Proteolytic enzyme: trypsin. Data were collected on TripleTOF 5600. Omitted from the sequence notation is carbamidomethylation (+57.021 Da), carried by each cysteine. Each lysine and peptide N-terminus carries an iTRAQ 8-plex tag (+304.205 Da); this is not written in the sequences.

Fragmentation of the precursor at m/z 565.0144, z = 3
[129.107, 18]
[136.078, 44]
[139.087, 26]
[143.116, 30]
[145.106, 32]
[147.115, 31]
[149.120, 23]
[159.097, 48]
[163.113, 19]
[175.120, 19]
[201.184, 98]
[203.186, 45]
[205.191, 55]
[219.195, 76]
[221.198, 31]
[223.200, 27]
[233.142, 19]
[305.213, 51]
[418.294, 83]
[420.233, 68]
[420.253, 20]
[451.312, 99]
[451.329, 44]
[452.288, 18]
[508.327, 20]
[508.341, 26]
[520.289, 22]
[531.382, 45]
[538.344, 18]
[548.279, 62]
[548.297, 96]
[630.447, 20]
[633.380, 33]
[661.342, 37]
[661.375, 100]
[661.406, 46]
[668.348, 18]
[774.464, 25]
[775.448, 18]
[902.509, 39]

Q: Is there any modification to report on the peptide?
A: Nope.

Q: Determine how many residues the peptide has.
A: 9 residues long.

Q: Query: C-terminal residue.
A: Lysine (K)

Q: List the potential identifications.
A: DQLIQNLLK (99%)

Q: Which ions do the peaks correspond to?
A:
| m/z | ion |
|---|---|
| 420.233 | b1 |
| 451.312 | y1 |
| 508.327 | y6-NH3^2+ |
| 520.289 | a2 |
| 548.297 | b2 |
| 633.380 | a3 |
| 661.375 | b3 |
| 774.464 | b4 |
| 902.509 | b5 |